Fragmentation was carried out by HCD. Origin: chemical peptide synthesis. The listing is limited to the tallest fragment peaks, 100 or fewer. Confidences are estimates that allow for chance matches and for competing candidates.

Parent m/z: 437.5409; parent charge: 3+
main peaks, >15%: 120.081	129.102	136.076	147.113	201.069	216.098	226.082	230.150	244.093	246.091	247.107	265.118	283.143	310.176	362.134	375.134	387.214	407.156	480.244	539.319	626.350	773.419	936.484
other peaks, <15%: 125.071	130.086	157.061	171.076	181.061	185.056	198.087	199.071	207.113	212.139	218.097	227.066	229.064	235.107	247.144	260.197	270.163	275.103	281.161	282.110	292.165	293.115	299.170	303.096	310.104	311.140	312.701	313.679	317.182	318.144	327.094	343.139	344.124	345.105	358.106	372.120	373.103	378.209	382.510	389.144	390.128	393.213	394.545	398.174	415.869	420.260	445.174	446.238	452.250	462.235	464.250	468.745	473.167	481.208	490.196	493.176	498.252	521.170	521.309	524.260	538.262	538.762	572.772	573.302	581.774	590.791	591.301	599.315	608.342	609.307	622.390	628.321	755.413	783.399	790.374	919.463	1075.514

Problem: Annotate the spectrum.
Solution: [(147.11, "y1 +K"), (310.18, "y2 +Y"), (539.32, "y4 +TK"), (270.16, "y4^2+"), (626.35, "y5 +S"), (313.68, "y5^2+"), (773.42, "y6 +F"), (387.21, "y6^2+"), (936.48, "y7 +Y"), (468.75, "y7^2+"), (246.09, "b2 +MN"), (375.13, "b3 +E"), (129.10, "y1-H2O"), (130.09, "y1-NH3"), (292.17, "y2-H2O"), (420.26, "y3-H2O"), (521.31, "y4-H2O"), (608.34, "y5-H2O"), (755.41, "y6-H2O"), (378.21, "y6-H2O^2+"), (919.46, "y7-NH3"), (524.26, "y8-H2O^2+"), (581.77, "y9-NH3^2+"), (229.06, "b2-NH3"), (358.11, "b3-NH3"), (521.17, "b4-NH3"), (218.10, "a2"), (207.11, "internal FS-CO"), (212.14, "internal TK-H2O"), (216.10, "internal NE-CO"), (226.08, "internal NE-H2O"), (230.15, "internal TK"), (235.11, "internal FS"), (244.09, "internal NE"), (265.12, "internal EY-CO"), (275.10, "internal EY-H2O"), (283.14, "internal YF-CO"), (293.12, "internal EY"), (299.17, "internal STK-H2O"), (311.14, "internal YF"), (317.18, "internal STK"), (389.14, "internal NEY-H2O"), (393.21, "internal TKY"), (398.17, "internal YFS"), (407.16, "internal NEY"), (464.25, "internal FSTK"), (480.24, "internal STKY"), (120.08, "imm(F)"), (136.08, "imm(Y)")]

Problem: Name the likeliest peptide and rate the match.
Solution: MNEYFSTKYK - 0.99

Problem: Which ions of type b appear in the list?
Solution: b2 and b3.

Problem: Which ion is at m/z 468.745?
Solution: m/z 468.745 is identified as y7^2+, representing the last 7 residues (YFSTKYK), charge 2+.